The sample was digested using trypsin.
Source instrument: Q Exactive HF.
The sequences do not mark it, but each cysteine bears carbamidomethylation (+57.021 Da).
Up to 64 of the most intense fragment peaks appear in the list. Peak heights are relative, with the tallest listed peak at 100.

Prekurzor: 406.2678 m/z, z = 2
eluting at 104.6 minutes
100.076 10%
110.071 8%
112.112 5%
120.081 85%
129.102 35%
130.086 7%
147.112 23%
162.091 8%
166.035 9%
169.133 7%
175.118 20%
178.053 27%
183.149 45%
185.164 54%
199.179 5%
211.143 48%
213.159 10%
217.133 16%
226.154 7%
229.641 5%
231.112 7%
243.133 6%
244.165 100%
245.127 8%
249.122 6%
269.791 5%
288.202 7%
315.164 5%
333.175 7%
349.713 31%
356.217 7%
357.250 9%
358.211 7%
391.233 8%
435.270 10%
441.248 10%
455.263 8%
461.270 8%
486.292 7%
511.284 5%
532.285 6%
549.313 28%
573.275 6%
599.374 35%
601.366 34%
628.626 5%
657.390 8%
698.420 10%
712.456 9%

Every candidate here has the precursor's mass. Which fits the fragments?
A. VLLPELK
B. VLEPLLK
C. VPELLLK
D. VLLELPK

D, i.e. VLLELPK. Totals of matched b and y ions: 5 for A, 4 for B, 2 for C and 7 for D.

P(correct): 0.99
Peak annotations: 147.112 [y1], 244.165 [y2], 357.250 [y3], 486.292 [y4], 599.374 [y5], 712.456 [y6], 213.159 [b2], 129.102 [y1-H2O], 130.086 [y1-NH3], 226.154 [y2-H2O], 185.164 [a2], 356.217 [internal LLE]